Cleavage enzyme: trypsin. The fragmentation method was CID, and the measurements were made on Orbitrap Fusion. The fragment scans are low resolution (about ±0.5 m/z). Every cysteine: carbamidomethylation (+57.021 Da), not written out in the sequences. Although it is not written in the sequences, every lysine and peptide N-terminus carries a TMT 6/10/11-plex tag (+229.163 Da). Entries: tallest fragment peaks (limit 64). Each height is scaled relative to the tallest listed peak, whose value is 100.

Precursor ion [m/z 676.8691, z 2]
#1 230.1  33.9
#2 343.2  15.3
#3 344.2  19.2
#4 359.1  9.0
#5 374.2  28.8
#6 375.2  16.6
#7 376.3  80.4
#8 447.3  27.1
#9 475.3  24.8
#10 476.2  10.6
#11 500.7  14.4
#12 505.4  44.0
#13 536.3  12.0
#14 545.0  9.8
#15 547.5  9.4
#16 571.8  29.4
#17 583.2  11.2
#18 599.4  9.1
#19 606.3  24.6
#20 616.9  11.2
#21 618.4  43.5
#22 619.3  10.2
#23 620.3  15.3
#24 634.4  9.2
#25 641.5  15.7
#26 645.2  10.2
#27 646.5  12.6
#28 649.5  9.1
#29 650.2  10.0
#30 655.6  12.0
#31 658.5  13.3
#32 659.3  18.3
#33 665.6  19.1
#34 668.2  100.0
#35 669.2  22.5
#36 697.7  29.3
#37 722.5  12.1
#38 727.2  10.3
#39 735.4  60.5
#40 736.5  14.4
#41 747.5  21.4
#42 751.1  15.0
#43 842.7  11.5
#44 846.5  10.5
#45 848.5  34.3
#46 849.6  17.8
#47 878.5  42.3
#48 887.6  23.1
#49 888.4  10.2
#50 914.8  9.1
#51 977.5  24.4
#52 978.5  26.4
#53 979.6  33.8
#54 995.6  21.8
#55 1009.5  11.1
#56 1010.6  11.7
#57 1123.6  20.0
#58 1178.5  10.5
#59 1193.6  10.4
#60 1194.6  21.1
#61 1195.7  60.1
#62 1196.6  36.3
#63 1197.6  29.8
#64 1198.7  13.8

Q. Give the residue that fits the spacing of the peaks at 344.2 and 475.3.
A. The spacing of 131.1 matches methionine (M), whose residue mass is 131.0.

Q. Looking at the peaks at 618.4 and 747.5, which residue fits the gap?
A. The two peaks differ by 129.1; this matches glutamate (E), residue mass 129.0.

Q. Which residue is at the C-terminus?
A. Lysine, i.e. K.

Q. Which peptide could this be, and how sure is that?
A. NMMEIEK (confidence 0.99)

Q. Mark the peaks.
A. 668.2 precursor-18^2 | 376.3 y1 | 735.4 b4 | 505.4 y2 | 618.4 y3 | 878.5 y5 | 848.5 b5 | 447.3 a2 | 475.3 b2 | 606.3 b3 | 977.5 b6 | 747.5 y4 | 344.2 b1 | 849.6 b5 M+1 | 736.5 b4 M+1 | 1009.5 y6 | 476.2 b2 M+1 | 619.3 y3 M+1

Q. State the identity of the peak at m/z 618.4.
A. That's y3 at m/z 618.4, in other words the last 3 residues (IEK), charge 1+.

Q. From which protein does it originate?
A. Solute carrier family 12 member 4 (SLC12A4, Q9UP95), residues 751 to 757.

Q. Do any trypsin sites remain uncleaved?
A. Missed cleavages: none.